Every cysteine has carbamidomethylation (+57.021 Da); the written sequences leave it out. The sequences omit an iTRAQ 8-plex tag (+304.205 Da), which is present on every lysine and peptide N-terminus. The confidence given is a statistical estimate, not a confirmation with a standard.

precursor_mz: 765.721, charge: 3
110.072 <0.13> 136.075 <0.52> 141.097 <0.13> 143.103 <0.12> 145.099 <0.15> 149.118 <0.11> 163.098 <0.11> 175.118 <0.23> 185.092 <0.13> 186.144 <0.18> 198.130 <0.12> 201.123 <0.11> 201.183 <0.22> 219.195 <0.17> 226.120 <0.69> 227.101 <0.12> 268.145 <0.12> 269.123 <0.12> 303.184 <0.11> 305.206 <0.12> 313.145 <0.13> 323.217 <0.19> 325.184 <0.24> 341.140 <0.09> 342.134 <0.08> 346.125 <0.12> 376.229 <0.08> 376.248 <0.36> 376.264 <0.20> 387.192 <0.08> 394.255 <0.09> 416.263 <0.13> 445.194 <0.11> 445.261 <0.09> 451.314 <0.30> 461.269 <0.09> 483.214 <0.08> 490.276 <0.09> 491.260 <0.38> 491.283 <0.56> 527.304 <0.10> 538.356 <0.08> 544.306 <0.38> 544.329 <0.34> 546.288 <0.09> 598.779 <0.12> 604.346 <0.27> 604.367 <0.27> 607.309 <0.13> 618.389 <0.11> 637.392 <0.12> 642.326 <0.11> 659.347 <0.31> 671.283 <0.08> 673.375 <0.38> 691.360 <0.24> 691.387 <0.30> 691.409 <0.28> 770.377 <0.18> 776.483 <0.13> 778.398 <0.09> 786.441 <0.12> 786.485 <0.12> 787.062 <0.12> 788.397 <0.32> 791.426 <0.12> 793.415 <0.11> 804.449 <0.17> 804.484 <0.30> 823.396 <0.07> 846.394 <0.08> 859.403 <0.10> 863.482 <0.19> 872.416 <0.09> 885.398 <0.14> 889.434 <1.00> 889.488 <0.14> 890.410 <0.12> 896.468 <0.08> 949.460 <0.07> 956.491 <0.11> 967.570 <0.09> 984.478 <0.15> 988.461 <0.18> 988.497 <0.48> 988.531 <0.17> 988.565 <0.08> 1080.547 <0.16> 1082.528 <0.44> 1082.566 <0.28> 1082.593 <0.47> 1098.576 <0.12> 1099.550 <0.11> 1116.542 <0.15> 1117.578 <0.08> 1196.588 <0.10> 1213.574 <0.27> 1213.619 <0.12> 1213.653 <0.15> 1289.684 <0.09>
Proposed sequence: AN[+0.9840]LSIYDPQVTEDQIQR 99%
Mods: deamidation on N2; Theoretical neutral mass: 2294.1697 Da; Cleavages seen: 13 of 16; Organism: Arachis hypogaea; Precursor neutral mass: 2294.141 Da; Order taken from the database: Y6-D7, P8-Q9, I15-Q16
Fragment matches: 175.118 y(1); 416.263 y(3); 544.329 y(4); 659.347 y(5); 788.397 y(6); 889.434 y(7); 988.497 y(8); 1213.619 y(10); 607.309 y(10)++; 376.248 b(1); 491.283 b(2); 604.367 b(3); 691.387 b(4); 804.484 b(5); 1082.566 b(7); 527.304 y(4)-NH3; 642.326 y(5)-NH3; 770.377 y(6)-H2O; 872.416 y(7)-NH3; 1098.576 y(9)-H2O; 1099.550 y(9)-NH3; 1196.588 y(10)-NH3; 673.375 b(4)-H2O; 1289.684 b(9)-H2O; 776.483 a(5); 346.125 internal TED; 445.194 internal VTED; 136.075 imm Y

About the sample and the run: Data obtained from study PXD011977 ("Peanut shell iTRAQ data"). This one is from Arachis hypogaea. Sample conditions: run type: fraction series; material: shell; extract: high-pH reversed-phase peptide fraction; itraq channels: mixed treatment conditions. Digestion protease: trypsin. Measurements were performed with TripleTOF 5600 as the instrument.